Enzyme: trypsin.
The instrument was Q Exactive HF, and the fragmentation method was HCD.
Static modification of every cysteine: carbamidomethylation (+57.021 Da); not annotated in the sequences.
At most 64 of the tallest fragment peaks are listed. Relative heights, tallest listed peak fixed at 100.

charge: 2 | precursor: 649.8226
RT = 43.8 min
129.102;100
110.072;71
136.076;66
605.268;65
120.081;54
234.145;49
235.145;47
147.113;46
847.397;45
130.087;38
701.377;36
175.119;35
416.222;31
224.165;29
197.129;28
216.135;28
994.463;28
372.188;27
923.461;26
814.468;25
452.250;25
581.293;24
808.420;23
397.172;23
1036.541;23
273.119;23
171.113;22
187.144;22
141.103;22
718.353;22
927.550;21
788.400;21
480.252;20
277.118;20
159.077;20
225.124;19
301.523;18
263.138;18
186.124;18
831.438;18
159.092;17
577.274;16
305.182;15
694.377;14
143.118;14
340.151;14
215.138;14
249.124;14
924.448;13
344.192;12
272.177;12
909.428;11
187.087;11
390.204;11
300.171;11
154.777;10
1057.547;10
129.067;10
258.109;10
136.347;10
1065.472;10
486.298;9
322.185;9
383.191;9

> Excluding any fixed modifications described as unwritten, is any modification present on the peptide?
Yes. Modification entry: cyclisation to pyroglutamate on the N-terminus.

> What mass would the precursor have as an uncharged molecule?
Applying (m/z − 1.00728) × 2 yields 1297.631 Da.

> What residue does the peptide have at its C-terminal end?
Lysine, K.

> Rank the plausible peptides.
  (pyro)-QLDGAHIEFASK - 99%

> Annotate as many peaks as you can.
{"110.072": "imm. H", "120.081": "imm. F", "129.067": "GA internal", "129.102": "y_1-H2O", "130.087": "y_1-NH3", "147.113": "y_1", "159.077": "AS internal", "197.129": "a_2", "216.135": "y_2-H2O", "225.124": "b_2", "234.145": "y_2", "249.124": "EF-CO internal", "277.118": "EF internal", "305.182": "y_3", "340.151": "b_3", "390.204": "IEF internal", "397.172": "b_4", "416.222": "y_7²⁺", "452.250": "y_4", "480.252": "y_9²⁺", "577.274": "a_6", "581.293": "y_5", "605.268": "b_6", "694.377": "y_6", "718.353": "b_7", "831.438": "y_7", "847.397": "b_8", "994.463": "b_9"}